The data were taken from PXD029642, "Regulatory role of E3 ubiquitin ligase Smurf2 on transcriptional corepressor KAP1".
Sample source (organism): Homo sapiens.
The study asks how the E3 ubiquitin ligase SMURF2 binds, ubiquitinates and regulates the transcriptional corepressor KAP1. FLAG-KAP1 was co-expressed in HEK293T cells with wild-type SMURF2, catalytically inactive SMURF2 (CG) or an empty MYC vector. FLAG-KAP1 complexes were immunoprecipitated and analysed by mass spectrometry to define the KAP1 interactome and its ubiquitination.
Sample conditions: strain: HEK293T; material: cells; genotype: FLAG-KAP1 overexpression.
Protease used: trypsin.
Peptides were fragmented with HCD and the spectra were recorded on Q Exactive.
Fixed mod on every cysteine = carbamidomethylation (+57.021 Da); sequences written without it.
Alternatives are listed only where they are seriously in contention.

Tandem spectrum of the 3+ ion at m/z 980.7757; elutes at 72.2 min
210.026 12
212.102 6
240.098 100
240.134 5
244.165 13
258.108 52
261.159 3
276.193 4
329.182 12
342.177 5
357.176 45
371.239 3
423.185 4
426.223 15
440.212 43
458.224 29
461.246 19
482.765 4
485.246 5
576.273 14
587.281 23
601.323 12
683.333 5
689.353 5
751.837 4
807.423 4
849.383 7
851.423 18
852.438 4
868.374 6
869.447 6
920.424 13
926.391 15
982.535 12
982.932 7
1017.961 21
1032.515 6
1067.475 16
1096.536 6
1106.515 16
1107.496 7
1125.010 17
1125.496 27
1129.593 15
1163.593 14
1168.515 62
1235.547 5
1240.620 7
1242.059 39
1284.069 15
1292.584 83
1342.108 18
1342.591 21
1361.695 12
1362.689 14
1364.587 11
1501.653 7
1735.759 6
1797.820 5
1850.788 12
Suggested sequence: [Acetyl]-SQVTFSDVAIDFSHEEWACLDSAQR
Conf.: confident
PTMs: acetylation on the N-terminus; Matched intensity: 70%; Cleavages seen: 19 of 24; Source protein: Zinc finger protein 302 (ZNF302, Q9NR11); Position in protein: 2-26; Protein's organism: Homo sapiens; Measured neutral mass: 2939.305 Da; Residues the ladder does not order: S1-Q2, A9-I10, F12-S13, A23-R25
Labelled peaks: 240.098 [b_2-H2O] | 258.108 [b_2] | 329.182 [a_3] | 357.176 [b_3] | 440.212 [b_4-H2O] | 458.224 [b_4] | 461.246 [y_4] | 576.273 [y_5] | 587.281 [b_5-H2O] | 689.353 [y_6] | 849.383 [y_7] | 868.374 [y_14 2+] | 920.424 [y_8] | 1017.961 [y_17 2+] | 1067.475 [y_18 2+] | 1106.515 [y_9] | 1125.010 [y_19 2+] | 1168.515 [y_20 2+] | 1235.547 [y_10] | 1242.059 [y_21 2+] | 1284.069 [b_22 2+] | 1292.584 [y_22 2+] | 1342.108 [y_23 2+] | 1364.587 [y_11] | 1501.653 [y_12] | 1735.759 [y_14] | 1850.788 [y_15]